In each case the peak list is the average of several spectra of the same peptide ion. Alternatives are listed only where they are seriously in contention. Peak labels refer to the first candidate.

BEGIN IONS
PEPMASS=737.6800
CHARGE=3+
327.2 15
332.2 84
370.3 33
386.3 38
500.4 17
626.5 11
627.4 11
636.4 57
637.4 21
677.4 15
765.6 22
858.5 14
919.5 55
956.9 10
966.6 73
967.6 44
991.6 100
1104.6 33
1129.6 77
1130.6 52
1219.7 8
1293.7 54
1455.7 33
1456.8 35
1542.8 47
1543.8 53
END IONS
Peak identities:
y3 +NPR	386.3
y5 +HL	636.4
y6 +E	765.6
y8 +SN	966.6
y9 +Y	1129.6
y11 +YY	1455.7
y12 +S	1542.8
b8	919.5
y5 M+1	637.4
y8 M+1	967.6
y9 M+1	1130.6
y11 M+1	1456.8
y12 M+1	1543.8
Assignment: SHPAYLSYYYSNEHLNPR, probability 90%
Mods: none
Calculated monoisotopic mass: 2210.0181 Da
Share of listed intensity explained: 60%
Residues whose order the peaks leave open: S1-L6, S11-N12, H14-L15, N16-R18

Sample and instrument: The analysed material came from Zea mays. Fragmentation: HCD. MS2 resolution: low (0.5 m/z tolerance).